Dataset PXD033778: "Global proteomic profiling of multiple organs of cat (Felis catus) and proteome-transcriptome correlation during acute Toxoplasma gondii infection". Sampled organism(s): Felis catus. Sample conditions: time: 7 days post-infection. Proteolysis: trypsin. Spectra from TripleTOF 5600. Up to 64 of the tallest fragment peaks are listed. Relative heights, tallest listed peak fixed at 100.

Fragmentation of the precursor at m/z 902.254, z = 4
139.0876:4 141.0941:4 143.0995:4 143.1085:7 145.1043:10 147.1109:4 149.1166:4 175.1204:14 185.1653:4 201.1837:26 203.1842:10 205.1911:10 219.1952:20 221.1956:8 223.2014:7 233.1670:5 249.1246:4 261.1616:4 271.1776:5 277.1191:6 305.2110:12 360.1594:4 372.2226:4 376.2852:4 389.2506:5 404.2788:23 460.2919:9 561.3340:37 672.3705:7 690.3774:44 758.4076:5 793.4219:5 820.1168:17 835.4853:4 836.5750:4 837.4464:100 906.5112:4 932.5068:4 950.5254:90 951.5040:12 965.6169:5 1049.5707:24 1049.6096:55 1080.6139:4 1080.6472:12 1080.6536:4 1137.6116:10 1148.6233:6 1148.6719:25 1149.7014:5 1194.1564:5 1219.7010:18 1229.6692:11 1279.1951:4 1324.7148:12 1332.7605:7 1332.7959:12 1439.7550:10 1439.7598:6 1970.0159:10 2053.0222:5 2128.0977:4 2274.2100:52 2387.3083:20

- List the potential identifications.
  (+304.21)-VK(+304.21)EDEDDK(+304.21)TVSDLAVVLFETATLR
Certainty: 99%

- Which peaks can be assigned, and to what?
  175.1204 is y1 +R; 389.2506 is y3 +TL; 460.2919 is y4 +A; 561.3340 is y5 +T; 690.3774 is y6 +E; 837.4464 is y7 +F; 950.5254 is y8 +L; 1049.6096 is y9 +V; 1148.6719 is y10 +V; 1219.7010 is y11 +A; 1332.7959 is y12 +L; 404.2788 is b1 +(+304.21)-V; 836.5750 is b2 +K(+304.21); 965.6169 is b3 +E; 1080.6536 is b4 +D; 1324.7148 is b6 +ED; 1439.7550 is b7 +D; 2274.2100 is b12; 1137.6116 is b12^2+; 2387.3083 is b13 +L; 1194.1564 is b13^2+; 1229.6692 is b14^2+ +A; 820.1168 is b14^3+; 1279.1951 is b15^2+ +V; 1049.5707 is b20^3+; 271.1776 is y2-17; 372.2226 is y3-17; 672.3705 is y6-18; 932.5068 is y8-18; 376.2852 is a1; 249.1246 is int. FE-28; 261.1616 is int. LF; 277.1191 is int. FE; 305.2110 is tag ion

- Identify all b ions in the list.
  b1, b2, b3, b4, b6, b7, b12, b13, b14, b15 and b20.

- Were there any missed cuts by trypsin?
  n = 2; after K2 and K8.

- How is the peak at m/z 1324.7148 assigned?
  That's b6 at m/z 1324.7148, in other words the first 6 residues (VKEDED), charge 1+.

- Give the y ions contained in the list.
  y1, y3, y4, y5, y6, y7, y8, y9, y10, y11 and y12.